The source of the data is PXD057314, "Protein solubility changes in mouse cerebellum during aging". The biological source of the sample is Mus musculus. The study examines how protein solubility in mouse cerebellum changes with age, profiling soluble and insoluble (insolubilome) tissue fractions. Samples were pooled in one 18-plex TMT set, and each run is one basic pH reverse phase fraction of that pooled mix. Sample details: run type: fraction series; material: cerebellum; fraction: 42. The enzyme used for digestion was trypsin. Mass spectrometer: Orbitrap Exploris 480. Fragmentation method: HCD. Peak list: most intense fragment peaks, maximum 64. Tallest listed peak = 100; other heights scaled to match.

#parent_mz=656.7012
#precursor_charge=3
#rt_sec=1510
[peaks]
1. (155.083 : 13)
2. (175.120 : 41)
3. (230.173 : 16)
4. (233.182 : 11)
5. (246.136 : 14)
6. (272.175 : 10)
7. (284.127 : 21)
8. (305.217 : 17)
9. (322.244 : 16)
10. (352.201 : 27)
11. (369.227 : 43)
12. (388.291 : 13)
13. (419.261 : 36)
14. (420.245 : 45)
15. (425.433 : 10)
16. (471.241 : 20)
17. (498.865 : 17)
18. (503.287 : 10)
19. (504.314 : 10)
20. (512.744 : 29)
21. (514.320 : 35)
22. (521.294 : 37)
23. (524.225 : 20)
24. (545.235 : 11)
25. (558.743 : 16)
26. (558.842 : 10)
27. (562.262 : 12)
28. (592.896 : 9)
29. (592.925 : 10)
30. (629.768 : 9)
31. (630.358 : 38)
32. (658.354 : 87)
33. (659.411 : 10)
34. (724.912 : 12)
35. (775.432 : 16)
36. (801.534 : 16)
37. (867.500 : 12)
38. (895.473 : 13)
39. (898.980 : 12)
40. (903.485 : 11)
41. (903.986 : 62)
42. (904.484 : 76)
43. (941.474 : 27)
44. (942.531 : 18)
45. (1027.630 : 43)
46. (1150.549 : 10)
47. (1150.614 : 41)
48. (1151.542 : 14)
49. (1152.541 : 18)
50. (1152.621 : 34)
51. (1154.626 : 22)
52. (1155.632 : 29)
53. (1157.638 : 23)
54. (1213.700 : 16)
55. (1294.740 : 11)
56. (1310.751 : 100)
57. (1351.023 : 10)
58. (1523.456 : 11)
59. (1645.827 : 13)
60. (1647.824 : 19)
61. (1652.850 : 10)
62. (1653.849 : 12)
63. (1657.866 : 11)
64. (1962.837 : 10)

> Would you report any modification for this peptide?
Reportable modification: yes; a TMTpro tag on the N-terminus and a TMTpro tag on K9.

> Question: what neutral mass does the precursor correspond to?
The expression (m/z − 1.00728) × 3 evaluates to 1967.082 Da.

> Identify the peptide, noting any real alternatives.
  [TMTpro]-DTHPGEPEK[TMTpro]PPR - 99%

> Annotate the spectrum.
155.083	internal PG
175.120	y1
272.175	y2
284.127	internal PGE
305.217	whole tag
352.201	y3-NH3
369.227	y3
420.245	b1
471.241	b6 2+
503.287	b2-H2O
514.320	y6 2+
521.294	b2
630.358	a3
658.354	b3
659.411	internal PEK[TMTpro]
801.534	y4
941.474	b6
942.531	internal PGEPEK[TMTpro]
1027.630	y6
1213.700	y8
1310.751	y9

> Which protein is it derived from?
Myelin expression factor 2 (Myef2, Q8C854), residues 26 to 37.

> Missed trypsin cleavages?
No missed cleavages.